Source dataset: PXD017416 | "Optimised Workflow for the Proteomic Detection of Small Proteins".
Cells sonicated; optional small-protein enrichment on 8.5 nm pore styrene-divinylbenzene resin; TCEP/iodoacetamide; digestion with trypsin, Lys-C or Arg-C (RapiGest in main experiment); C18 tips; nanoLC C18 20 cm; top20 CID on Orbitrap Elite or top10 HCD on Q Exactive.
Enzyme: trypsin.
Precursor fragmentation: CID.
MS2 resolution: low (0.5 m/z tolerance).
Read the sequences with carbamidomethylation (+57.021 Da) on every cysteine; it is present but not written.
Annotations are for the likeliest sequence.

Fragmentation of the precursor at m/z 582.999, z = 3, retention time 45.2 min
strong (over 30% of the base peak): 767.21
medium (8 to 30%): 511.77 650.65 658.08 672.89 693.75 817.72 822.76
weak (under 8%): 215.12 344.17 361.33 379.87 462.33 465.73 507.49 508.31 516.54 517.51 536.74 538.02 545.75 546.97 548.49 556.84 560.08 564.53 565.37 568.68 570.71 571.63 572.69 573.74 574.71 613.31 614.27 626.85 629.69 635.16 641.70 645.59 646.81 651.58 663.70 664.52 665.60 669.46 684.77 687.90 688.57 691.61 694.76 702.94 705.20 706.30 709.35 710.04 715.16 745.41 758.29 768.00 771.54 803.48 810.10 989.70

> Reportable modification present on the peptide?
No, none.

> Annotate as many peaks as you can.
y12++ (658.08), y13++ +A (693.75), y14++ +F (767.21), y14+++ (511.77), y15++ +T (817.72), b2 +LT (215.12), b9 (989.70), b3-H2O (344.17)

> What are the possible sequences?
LTFAGIEKEIGELAKK, 99%